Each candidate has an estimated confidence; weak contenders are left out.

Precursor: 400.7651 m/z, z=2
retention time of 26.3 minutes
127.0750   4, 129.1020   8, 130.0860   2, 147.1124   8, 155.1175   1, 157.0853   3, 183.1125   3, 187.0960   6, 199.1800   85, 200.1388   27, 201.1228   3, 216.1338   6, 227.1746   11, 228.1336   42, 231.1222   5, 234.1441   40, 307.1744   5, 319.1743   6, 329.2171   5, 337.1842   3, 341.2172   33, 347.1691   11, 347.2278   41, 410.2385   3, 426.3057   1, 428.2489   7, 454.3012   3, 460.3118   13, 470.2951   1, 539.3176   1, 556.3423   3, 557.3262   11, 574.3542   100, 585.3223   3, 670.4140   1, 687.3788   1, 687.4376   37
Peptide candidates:
#1 LINILSK | 0.70
#2 LINIISK | 0.25
These differ only by I and L, which have the same mass.
Precursor neutral mass: 799.516 Da
Annotation for the first candidate: y1-H2O at 129.1020 | y1-NH3 at 130.0860 | y1 at 147.1124 | int LS-H2O at 183.1125 | a2 at 199.1800 | int IN-CO at 200.1388 | int LS at 201.1228 | y2-H2O at 216.1338 | b2 at 227.1746 | int IN at 228.1336 | y2 at 234.1441 | y3-H2O at 329.2171 | b3 at 341.2172 | y3 at 347.2278 | a4 at 426.3057 | int NILS at 428.2489 | b4 at 454.3012 | y4 at 460.3118 | y5-H2O at 556.3423 | y5-NH3 at 557.3262 | y5 at 574.3542 | y6-NH3 at 670.4140 | y6 at 687.4376

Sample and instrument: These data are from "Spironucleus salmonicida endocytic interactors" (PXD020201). Derived from Spironucleus salmonicida. Recorded for this sample: extract: native anti-HA co-immunoprecipitation eluate. Cleavage enzyme: trypsin. The mass spectrometer used for acquisition was Orbitrap Fusion Lumos.